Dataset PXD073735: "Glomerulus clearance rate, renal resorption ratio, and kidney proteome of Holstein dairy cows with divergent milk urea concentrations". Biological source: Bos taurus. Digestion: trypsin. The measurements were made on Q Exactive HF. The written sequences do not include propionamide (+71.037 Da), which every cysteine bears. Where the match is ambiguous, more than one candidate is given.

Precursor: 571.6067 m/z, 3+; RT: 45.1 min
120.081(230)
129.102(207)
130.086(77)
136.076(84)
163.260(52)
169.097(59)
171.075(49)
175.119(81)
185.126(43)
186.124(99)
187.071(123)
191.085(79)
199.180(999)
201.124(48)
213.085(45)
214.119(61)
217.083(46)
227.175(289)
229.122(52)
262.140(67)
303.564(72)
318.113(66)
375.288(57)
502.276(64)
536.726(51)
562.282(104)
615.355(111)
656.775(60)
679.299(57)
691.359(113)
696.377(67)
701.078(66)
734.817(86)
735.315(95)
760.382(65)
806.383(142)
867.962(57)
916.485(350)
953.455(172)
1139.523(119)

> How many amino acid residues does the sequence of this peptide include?
Length: 15 residues.

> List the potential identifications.
1. LIESMGEFDAETKDK, probability 0.99

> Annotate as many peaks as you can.
120.081 [imm. F], 129.102 [y1-H2O], 130.086 [y1-NH3], 187.071 [int GE], 199.180 [a2], 217.083 [int ES], 227.175 [b2], 262.140 [y2], 318.113 [int MGE], 679.299 [y12++], 691.359 [y6], 734.817 [y13-H2O++], 735.315 [y13-H2O++ iso1], 806.383 [y7], 953.455 [y8], 1139.523 [y10]

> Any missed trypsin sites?
The chain stayed uncut after K13, which makes 1.

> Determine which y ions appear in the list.
y2, y6, y7, y8, y10 and y12.

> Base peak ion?
m/z 199.180 = a2; the first 2 residues (LI), charge 1+, minus CO.

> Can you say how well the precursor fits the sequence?
The theoretical value, m/z 571.6064, yields a relative error of +0.5 ppm.